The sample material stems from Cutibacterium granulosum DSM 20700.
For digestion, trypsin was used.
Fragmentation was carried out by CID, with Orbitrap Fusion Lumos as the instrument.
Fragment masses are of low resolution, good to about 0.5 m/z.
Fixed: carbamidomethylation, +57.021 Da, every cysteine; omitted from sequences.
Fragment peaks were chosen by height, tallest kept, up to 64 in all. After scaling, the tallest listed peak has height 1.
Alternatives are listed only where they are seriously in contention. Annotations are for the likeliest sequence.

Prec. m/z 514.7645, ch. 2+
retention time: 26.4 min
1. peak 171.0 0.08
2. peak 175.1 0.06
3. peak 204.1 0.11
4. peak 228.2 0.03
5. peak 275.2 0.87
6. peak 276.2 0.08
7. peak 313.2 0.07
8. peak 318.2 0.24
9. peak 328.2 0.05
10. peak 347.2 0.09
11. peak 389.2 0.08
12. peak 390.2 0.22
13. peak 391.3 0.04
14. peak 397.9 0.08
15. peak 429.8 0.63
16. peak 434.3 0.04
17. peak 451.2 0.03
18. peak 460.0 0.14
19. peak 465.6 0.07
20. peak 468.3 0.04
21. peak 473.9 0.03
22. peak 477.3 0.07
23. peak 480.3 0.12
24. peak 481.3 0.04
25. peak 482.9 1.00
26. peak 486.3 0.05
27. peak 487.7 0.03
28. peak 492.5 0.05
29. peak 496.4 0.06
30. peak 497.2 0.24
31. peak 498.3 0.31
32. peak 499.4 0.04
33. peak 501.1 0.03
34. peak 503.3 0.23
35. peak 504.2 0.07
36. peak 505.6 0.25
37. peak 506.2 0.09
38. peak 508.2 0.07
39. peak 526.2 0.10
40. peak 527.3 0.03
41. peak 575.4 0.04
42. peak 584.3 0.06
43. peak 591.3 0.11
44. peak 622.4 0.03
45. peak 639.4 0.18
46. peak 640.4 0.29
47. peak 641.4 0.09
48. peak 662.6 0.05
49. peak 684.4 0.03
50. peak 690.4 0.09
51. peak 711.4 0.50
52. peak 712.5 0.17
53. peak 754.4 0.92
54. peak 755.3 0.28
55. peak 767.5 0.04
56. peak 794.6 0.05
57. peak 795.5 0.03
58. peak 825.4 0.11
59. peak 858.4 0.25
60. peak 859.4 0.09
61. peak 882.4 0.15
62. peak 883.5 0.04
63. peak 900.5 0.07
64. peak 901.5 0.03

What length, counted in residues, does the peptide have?
A total of 10 residues.

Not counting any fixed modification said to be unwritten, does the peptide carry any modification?
The answer is yes: oxidation on M3.

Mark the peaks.
204.1 y_2 | 275.2 y_3 | 390.2 y_4 | 503.3 y_5 | 640.4 y_6 | 711.4 y_7 | 858.4 y_8 | 429.8 y_8 2+ | 171.0 b_2 | 318.2 b_3 | 389.2 b_4 | 526.2 b_5 | 639.4 b_6 | 754.4 b_7 | 825.4 b_8 | 882.4 b_9 | 347.2 y_7-H2O 2+ | 508.2 b_5-H2O | 498.3 a_5 | 505.6 precursor-H2O 2+ | 391.3 y_4 13C | 504.2 y_5 13C | 527.3 b_5 13C | 641.4 y_6 13C | 712.5 y_7 13C | 755.3 b_7 13C | 859.4 y_8 13C | 883.5 b_9 13C

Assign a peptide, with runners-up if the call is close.
GIM(+15.99)AHIDAGK [confident, 99%]